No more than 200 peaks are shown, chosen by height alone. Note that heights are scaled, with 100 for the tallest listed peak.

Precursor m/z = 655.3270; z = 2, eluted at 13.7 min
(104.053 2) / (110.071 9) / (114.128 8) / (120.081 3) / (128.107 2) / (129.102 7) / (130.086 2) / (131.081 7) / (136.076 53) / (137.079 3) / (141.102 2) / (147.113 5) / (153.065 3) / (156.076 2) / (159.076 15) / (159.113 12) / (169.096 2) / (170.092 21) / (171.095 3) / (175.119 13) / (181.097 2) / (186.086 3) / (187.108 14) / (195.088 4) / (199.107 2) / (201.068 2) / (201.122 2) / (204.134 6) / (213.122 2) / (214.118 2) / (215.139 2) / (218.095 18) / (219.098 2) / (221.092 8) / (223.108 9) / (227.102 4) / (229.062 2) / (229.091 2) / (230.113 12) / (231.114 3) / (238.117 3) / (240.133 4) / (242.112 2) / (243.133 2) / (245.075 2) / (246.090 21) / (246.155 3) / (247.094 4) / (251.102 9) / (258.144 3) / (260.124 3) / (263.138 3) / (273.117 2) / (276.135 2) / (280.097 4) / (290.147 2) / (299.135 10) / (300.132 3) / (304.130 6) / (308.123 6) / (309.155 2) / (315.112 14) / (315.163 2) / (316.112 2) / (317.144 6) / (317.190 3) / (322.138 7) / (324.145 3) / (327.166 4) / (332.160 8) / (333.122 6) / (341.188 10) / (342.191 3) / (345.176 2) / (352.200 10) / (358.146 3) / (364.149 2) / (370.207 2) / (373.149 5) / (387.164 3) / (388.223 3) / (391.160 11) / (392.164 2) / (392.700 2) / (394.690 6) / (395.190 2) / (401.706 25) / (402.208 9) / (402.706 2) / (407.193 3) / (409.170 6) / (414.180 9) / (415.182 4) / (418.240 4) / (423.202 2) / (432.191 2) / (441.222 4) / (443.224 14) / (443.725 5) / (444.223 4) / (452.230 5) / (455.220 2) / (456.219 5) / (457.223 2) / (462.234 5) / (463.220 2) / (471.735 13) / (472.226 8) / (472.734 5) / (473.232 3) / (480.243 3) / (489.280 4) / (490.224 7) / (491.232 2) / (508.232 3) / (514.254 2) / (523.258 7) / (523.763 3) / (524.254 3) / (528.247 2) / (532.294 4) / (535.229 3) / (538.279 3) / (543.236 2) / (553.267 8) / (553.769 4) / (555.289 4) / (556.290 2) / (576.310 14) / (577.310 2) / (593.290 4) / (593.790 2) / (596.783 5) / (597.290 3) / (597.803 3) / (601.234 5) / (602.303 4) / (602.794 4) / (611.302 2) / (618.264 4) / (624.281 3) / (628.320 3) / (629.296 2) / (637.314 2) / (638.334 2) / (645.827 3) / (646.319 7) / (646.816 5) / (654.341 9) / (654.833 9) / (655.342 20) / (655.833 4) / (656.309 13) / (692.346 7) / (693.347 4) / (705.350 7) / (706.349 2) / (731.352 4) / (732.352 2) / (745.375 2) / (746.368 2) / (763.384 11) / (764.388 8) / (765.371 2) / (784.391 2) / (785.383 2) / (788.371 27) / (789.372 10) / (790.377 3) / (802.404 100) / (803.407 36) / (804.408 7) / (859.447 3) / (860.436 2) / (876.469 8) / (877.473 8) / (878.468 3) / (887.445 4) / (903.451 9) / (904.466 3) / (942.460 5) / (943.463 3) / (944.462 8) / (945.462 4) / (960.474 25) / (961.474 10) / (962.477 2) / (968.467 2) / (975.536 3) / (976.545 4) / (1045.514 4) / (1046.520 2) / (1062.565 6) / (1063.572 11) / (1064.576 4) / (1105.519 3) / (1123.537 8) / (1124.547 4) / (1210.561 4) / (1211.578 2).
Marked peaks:
m/z 175.119: y1
m/z 246.155: y2
m/z 317.190: y3
m/z 418.240: y4
m/z 489.280: y5
m/z 576.310: y6
m/z 705.350: y7
m/z 802.404: y8
m/z 401.706: y8++
m/z 903.451: y9
m/z 452.230: y9++
m/z 960.474: y10
m/z 1123.537: y11
m/z 1210.561: y12
m/z 187.108: b2
m/z 407.193: b4
m/z 784.391: y8-H2O
m/z 785.383: y8-NH3
m/z 392.700: y8-H2O++
m/z 443.224: y9-H2O++
m/z 942.460: y10-H2O
m/z 471.735: y10-H2O++
m/z 472.226: y10-NH3++
m/z 1105.519: y11-H2O
m/z 553.267: y11-H2O++
m/z 596.783: y12-H2O++
m/z 169.096: b2-H2O
m/z 332.160: b3-H2O
m/z 490.224: b5-H2O
m/z 159.113: a2
m/z 646.319: p-H2O++
m/z 131.081: int(GT-CO)
m/z 159.076: int(GT)
m/z 181.097: int(TP-H2O)
m/z 199.107: int(TP)
m/z 221.092: int(YG)
m/z 223.108: int(SY-CO)
m/z 227.102: int(PE)
m/z 242.112: int(SAT-H2O)
m/z 251.102: int(SY)
m/z 260.124: int(SAT)
m/z 304.130: int(YGT-H2O)
m/z 308.123: int(SYG)
m/z 322.138: int(YGT)
m/z 409.170: int(SYGT)
m/z 415.182: int(TPES)
m/z 136.076: immonium Y
m/z 137.079: immonium Y isotope
m/z 402.208: y8++ isotope
m/z 402.706: y8++ 2nd isotope
m/z 443.725: y9-H2O++ isotope
m/z 444.223: y9-H2O++ 2nd isotope
m/z 491.232: b5-H2O isotope
m/z 553.769: y11-H2O++ isotope
m/z 577.310: y6 isotope
m/z 597.290: y12-H2O++ isotope
m/z 646.816: p-H2O++ isotope
m/z 706.349: y7 isotope
m/z 803.407: y8 isotope
m/z 804.408: y8 2nd isotope
m/z 943.463: y10-H2O isotope
m/z 961.474: y10 isotope
m/z 962.477: y10 2nd isotope
m/z 1124.547: y11 isotope
Best candidate: VSYGTPESATAAR
Probability: 90%
Not ruled out: n/a
Calculated monoisotopic mass: 1308.6310 Da | Precursor mass error: +6.4 ppm | Share of listed intensity explained: 48% | Bonds covered: 12 of 12 | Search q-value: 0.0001 | Precursor neutral mass: 1308.639 Da

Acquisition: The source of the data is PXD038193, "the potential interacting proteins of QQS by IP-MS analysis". The sample was sourced from Arabidopsis thaliana. Sample details: material: anthers; time: flower stage 12-15; genotype: wild type; extract: anti-FLAG immunoprecipitation. enzyme=trypsin. Which instrument and fragmentation? LTQ and HCD.